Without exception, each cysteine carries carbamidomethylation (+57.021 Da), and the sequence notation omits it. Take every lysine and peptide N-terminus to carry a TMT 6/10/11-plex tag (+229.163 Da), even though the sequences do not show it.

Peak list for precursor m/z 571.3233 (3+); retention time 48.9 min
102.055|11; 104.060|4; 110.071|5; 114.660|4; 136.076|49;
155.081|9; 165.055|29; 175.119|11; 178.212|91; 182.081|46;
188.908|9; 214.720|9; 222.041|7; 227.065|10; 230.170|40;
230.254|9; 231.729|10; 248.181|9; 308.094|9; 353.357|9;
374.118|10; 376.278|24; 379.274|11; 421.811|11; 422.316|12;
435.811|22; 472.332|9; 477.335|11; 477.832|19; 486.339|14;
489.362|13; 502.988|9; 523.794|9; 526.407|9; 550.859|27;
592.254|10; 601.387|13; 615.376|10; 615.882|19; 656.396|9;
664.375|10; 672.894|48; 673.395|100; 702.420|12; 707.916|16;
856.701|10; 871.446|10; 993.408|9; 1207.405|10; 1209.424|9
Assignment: KLGLTEEDSVY
Confidence: 0.99
Other candidates: none in contention
Mods: only the fixed ones; Theoretical neutral mass: 1710.9446 Da; Matched intensity: 37%; Bonds covered: 7 of 10; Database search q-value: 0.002; Source protein: Calsequestrin-1 (Casq1, O09165); Precursor neutral mass: 1710.948 Da; Order not fixed by the main ion series: K1-G3, S9-V10
Peaks accounted for:
102.06 immonium E
136.08 immonium Y
182.08 y1
230.17 whole tag
374.12 int. EED
379.27 b3^2
435.81 b4^2
477.34 b5-H2O^2
477.83 b5-NH3^2
486.34 b5^2
550.86 b6^2
615.38 b7^2
664.38 b8-NH3^2
672.89 b8^2

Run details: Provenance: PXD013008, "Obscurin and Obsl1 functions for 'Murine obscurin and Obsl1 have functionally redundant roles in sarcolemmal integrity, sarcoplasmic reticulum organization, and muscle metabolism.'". The sample was prepared from Mus musculus. Recorded for this sample: run type: fraction series; material: tibialis anterior muscle. Protein digestion was performed with trypsin. The peptide ions were fragmented by HCD; the mass spectrometer was LTQ Orbitrap Elite.